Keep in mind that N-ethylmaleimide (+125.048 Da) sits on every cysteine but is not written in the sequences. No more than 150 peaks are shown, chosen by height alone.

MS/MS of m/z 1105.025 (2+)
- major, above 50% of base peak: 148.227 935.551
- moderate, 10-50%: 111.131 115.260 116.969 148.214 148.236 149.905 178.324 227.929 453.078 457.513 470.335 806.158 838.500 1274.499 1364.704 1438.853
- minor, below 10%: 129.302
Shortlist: {"DGANGAGGSGTGGSNNPPPSSPLLK": "weak"}
Assignments:
470.335: y4
838.500: y8
935.551: y9
1364.704: y14
1274.499: b16

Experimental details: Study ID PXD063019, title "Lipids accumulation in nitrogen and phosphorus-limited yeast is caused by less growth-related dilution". Species in the dataset: Yarrowia lipolytica and Rhodotorula toruloides. Sample details: strain: IFO0880; material: cells; method: label-free data-dependent acquisition, Orbitrap Fusion Lumos. Digestion enzyme: trypsin. Ions fragmented via HCD.